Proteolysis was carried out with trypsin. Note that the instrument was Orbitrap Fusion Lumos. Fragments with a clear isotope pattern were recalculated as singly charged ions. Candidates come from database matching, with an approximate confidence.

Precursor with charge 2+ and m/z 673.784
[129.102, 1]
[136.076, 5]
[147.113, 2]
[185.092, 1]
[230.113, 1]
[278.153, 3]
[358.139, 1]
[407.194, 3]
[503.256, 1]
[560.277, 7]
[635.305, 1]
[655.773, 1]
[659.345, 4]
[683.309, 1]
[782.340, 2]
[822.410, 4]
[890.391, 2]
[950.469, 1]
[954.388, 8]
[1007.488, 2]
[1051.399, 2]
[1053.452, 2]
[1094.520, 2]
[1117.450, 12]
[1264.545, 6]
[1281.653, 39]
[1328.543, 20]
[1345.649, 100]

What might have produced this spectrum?
QTYGDM[+15.9949]EVEMK, near certain, 99%

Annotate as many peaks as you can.
y1 = 147.113, y2 = 278.153, y3 = 407.194, y5 = 635.305, y6 = 782.340, y8 = 954.388, y9 = 1117.450, b2 = 230.113, y1-18 = 129.102, y8-64 = 890.391, y9-64 = 1053.452, b9-18 = 1051.399, Y immonium = 136.076

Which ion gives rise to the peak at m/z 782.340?
Peak at m/z 782.340, assigned y6: the last 6 residues (MEVEMK), charge 1+.